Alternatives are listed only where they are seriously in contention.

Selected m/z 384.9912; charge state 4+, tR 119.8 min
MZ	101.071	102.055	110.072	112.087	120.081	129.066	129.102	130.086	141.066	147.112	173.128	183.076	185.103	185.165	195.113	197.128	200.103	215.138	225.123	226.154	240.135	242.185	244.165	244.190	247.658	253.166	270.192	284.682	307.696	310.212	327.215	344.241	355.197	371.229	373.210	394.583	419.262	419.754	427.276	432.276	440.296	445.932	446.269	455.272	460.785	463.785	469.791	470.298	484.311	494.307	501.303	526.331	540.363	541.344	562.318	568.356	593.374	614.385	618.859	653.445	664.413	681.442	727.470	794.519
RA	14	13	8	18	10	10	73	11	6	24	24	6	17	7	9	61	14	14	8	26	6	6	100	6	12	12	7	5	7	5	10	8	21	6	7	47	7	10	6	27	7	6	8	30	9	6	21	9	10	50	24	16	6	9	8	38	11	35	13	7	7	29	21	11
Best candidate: ELLRVAQILKEPK, 99%
Modified residues: none
Monoisotopic mass: 1535.9399 Da
Error: -2.7 ppm
Matched intensity: 63%
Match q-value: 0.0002
From protein: ATP synthase peripheral stalk subunit OSCP, mitochondrial (ATP5PO, P48047)
Protein positions: 61-73
Organism: Homo sapiens
Order taken from the database: E1-L2, R4-V5, A6-Q7
Marked peaks: 147.112 -> y1 | 244.165 -> y2 | 373.210 -> y3 | 501.303 -> y4 | 614.385 -> y5 | 307.696 -> y5²⁺ | 727.470 -> y6 | 463.785 -> y8²⁺ | 394.583 -> y10³⁺ | 432.276 -> y11³⁺ | 129.102 -> y1-H2O | 130.086 -> y1-NH3 | 226.154 -> y2-H2O | 355.197 -> y3-H2O | 419.262 -> y7-H2O²⁺ | 419.754 -> y7-NH3²⁺ | 455.272 -> y8-NH3²⁺ | 225.123 -> b2-H2O | 494.307 -> b4-H2O | 247.658 -> b4-H2O²⁺ | 593.374 -> b5-H2O | 664.413 -> b6-H2O | 102.055 -> a1 | 215.138 -> a2 | 200.103 -> AQ internal | 242.185 -> LK internal | 270.192 -> LR internal | 327.215 -> RVA internal | 371.229 -> LKE internal | 440.296 -> LRVA internal | 484.311 -> ILKE internal | 101.071 -> immonium Q | 112.087 -> immonium R-NH3

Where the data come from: Taxonomy: Homo sapiens. The digest was prepared with trypsin. The spectra were recorded with HCD fragmentation.